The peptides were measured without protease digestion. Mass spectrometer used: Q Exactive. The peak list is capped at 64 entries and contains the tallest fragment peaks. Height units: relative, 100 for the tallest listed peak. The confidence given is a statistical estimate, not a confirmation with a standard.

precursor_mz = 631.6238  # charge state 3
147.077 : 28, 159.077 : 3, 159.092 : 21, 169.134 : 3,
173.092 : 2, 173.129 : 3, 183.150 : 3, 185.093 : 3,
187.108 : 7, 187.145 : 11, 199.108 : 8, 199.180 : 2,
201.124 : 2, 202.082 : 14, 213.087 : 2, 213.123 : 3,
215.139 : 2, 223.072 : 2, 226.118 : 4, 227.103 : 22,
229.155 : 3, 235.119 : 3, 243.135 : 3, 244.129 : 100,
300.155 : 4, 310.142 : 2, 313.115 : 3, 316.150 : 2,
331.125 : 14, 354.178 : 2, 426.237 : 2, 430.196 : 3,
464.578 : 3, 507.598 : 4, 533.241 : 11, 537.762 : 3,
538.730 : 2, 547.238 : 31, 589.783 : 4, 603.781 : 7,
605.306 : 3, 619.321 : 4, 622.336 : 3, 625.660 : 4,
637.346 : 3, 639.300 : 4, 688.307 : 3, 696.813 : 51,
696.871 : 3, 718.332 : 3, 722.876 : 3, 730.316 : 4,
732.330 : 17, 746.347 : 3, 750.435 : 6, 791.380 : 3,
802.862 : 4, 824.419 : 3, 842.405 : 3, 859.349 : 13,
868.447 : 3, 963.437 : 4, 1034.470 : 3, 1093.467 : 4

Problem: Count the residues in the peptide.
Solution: Its length is 16 residues.

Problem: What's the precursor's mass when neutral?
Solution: The m/z less the proton mass (1.00728), all multiplied by 3, is 1891.850 Da.

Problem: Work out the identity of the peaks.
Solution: y1+ +Q (147.08); y2+ +P (244.13); b2+ +NS (202.08); b3+ +E (331.13); b4+ +V (430.20); b6+ +YH (730.32); b9+ +EPH (1093.47); b9++ (547.24); b10++ +I (603.78); b11++ +A (639.30); b12++ +D (696.81); b13++ +A (732.33); y2-H2O+ (226.12); y2-NH3+ (227.10); b3-H2O+ (313.12); b9-NH3++ (538.73); int(PH) (235.12); int(IAD) (300.16); int(SEV) (316.15); int(PHIADA) (605.31); W immonium (159.09)

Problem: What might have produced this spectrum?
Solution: NSEVYHEPHIADAWPQ (almost certain)

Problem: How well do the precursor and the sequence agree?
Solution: The calculated m/z comes out at 631.6236, for an error of +0.3 ppm.

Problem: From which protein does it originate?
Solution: Multifunctional procollagen lysine hydroxylase and glycosyltransferase LH3 (Plod3, Q9R0E1, Mus musculus), residues 337 to 352.

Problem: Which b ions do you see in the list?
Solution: b2, b3, b4, b6, b9, b10, b11, b12 and b13.